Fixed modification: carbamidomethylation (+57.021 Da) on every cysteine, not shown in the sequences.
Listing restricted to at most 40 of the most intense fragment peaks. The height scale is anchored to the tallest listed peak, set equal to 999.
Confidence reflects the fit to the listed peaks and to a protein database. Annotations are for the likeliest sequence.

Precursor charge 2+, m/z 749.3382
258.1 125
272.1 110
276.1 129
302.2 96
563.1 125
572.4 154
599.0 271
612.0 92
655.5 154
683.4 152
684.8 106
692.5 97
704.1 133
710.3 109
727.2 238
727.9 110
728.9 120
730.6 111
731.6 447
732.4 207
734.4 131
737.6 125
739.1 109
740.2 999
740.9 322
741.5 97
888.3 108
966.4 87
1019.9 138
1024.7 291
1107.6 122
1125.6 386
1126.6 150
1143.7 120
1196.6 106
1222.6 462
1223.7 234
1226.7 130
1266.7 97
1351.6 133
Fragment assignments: 276.1 y2, 302.2 b3, 599.0 y10 2+, 655.5 y11 2+, 740.2 precursor-H2O 2+, 1107.6 b10, 1125.6 y9, 1126.6 y9 iso1, 1196.6 y10, 1222.6 b11, 1223.7 b11 iso1, 1351.6 b12
Plausible peptides:
1. GMLAPVQEVCDEK plus a sodium ion in place of a proton (+21.982 Da), site not determined - fairly confident
Protein match: Uncharacterized protein (Tb10.70.7650, Q38CI0)
Residues: 335-347

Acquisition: Species: Trypanosoma brucei brucei TREU927. Recorded for this sample: strain: TREU927; material: affinity-purified mitoribosomal small subunit assembly intermediate. Enzyme used for proteolysis: trypsin. Data acquired on LTQ Orbitrap Elite. Low-resolution MS/MS; allow 0.5 m/z on fragment masses.